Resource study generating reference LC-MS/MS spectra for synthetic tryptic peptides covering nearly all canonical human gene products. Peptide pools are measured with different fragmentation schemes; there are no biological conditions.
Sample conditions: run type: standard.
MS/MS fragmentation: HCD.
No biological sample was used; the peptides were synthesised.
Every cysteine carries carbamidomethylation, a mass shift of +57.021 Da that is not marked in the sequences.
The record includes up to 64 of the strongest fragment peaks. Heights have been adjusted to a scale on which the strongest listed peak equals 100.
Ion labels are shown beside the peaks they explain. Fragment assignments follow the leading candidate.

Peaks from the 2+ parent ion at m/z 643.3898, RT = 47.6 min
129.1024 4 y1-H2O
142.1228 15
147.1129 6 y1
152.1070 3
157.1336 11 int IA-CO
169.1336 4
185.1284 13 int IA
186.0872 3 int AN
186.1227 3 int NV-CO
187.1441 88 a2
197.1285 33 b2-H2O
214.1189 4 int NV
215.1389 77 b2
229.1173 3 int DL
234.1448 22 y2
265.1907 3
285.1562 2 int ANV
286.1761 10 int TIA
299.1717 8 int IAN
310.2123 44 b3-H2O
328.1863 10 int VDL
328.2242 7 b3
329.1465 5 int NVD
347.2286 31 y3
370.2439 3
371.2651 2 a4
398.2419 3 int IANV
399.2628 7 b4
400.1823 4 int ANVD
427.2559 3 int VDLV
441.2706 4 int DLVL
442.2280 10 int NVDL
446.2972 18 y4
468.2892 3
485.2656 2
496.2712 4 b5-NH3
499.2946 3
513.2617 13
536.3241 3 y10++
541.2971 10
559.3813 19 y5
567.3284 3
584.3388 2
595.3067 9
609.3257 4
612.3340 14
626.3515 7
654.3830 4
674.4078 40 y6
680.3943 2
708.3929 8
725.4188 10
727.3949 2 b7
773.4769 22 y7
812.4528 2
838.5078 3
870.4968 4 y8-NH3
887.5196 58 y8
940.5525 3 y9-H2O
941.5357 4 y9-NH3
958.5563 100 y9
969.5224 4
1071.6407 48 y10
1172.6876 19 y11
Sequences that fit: {"ITIANVDLVLSK": 0.99}
PTMs: none
Elemental formula: C58H104N14O18
Calculated monoisotopic mass: 1284.7653 Da
Precursor mass error: -0.2 ppm
Residues the ladder does not order: none